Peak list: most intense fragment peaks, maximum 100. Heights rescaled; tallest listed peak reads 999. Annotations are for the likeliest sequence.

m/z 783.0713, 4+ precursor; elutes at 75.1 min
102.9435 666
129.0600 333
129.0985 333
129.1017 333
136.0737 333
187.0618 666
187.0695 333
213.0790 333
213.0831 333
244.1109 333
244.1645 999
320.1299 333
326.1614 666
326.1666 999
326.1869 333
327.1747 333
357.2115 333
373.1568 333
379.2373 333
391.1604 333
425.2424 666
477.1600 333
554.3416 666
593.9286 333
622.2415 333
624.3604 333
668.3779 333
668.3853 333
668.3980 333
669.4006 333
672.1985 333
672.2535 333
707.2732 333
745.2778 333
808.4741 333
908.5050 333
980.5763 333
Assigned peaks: {"244.1645": "y2", "668.3980": "y6", "320.1299": "b3", "391.1604": "b4", "326.1869": "y6-NH3++", "373.1568": "b4-H2O", "745.2778": "b8-H2O"}
Candidates, best first:
  FDGAEGEGEGEGEGEEDS[Phospho]DNEELPDLVKP (uncertain)

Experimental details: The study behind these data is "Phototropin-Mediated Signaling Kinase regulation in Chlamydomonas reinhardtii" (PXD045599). Sampled organism(s): Chlamydomonas reinhardtii. Protease used: trypsin. Spectra were acquired on TripleTOF 5600.